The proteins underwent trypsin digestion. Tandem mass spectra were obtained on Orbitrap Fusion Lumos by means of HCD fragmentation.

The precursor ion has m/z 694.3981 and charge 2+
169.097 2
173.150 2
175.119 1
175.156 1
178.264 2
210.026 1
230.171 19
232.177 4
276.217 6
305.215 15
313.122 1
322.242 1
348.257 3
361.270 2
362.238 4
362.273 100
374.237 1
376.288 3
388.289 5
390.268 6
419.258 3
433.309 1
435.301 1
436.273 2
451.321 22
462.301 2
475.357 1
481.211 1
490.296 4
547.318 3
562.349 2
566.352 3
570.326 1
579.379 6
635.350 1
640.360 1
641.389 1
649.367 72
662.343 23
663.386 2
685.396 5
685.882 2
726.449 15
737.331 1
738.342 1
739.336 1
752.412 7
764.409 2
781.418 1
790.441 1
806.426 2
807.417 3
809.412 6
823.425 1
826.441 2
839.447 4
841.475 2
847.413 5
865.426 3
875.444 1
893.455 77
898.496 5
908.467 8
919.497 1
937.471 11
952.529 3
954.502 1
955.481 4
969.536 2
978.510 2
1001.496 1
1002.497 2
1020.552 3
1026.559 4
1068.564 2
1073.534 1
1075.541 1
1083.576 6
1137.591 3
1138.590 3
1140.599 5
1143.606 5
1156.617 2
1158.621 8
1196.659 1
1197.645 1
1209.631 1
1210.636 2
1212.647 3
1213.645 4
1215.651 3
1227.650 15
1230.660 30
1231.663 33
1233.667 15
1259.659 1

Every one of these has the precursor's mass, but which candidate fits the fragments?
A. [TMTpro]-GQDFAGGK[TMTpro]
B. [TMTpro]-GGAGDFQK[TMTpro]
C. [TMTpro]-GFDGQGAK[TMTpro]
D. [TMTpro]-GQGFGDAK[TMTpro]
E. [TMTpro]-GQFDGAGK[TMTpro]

B, i.e. [TMTpro]-GGAGDFQK[TMTpro]. Matching b and y ions: 7 for A, 14 for B, 6 for C, 8 for D and 8 for E.

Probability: 99%
Interpreted peaks: 305.22 -> whole tag | 362.24 -> b1 | 419.26 -> b2 | 433.31 -> y1-H2O | 451.32 -> y1 | 462.30 -> a3 | 490.30 -> b3 | 547.32 -> b4 | 562.35 -> y2-NH3 | 579.38 -> y2 | 662.34 -> b5 | 685.40 -> prec-H2O 2+ | 685.88 -> prec-NH3 2+ | 726.45 -> y3 | 781.42 -> a6 | 809.41 -> b6 | 841.48 -> y4 | 898.50 -> y5 | 937.47 -> b7 | 969.54 -> y6 | 1026.56 -> y7